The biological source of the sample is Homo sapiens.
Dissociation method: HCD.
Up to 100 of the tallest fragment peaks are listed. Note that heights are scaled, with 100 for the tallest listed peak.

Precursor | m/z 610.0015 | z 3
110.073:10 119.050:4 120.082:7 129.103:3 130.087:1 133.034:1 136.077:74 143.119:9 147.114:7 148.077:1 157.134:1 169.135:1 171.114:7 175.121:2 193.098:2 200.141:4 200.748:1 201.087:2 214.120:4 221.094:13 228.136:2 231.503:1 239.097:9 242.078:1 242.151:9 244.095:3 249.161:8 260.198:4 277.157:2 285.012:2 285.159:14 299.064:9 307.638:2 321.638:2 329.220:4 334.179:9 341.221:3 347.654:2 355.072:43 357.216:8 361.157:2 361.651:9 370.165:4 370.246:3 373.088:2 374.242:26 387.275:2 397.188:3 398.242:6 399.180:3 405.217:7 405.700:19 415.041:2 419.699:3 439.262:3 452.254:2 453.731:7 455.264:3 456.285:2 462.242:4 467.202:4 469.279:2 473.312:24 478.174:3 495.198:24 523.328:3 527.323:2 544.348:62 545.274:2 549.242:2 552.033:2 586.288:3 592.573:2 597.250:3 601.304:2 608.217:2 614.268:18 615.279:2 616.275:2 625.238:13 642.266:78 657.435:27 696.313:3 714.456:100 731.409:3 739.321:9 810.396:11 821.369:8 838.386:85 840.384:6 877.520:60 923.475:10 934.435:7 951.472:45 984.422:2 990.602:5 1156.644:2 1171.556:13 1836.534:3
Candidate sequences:
- NENHFPVIYGIAVNIK (confidence 99%)
PTMs: none
Elemental formula: C85H130N22O23
Calculated mass: 1826.9679 Da
Error: +8.1 ppm
Bonds covered: 13 of 15
Protein's organism: Homo sapiens
Order not shown by the fragments: N1-E2, N3-H4
Peak identities:
110.07: imm. H
120.08: imm. F
129.10: y1-H2O
130.09: y1-NH3
136.08: imm. Y
143.12: int GI-CO
147.11: y1
171.11: int GI
193.10: int YG-CO
200.14: int NI-CO
214.12: int VN
221.09: int YG
228.14: int NI
239.10: b4-H2O++
242.15: int GIA
244.10: b2
249.16: int IY-CO
260.20: y2
277.16: int IY
285.16: int AVN
321.64: b5++
329.22: y6++
334.18: int IYG
341.22: int GIAV
357.22: y3-NH3
361.16: b6-H2O++
361.65: b6-NH3++
370.17: b6++
374.24: y3
398.24: int IAVN
399.18: int NHF
405.22: int YGIA
419.70: b7++
439.26: y8++
456.29: y4-NH3
467.20: a4
473.31: y4
478.17: b4-NH3
495.20: b4
527.32: y5-NH3
544.35: y5
586.29: b10++
614.27: a5
625.24: b5-NH3
642.27: b5
657.44: y6
714.46: y7
739.32: b6
810.40: a7
821.37: b7-NH3
838.39: b7
877.52: y8
923.48: a8
951.47: b8
990.60: y9
1171.56: b10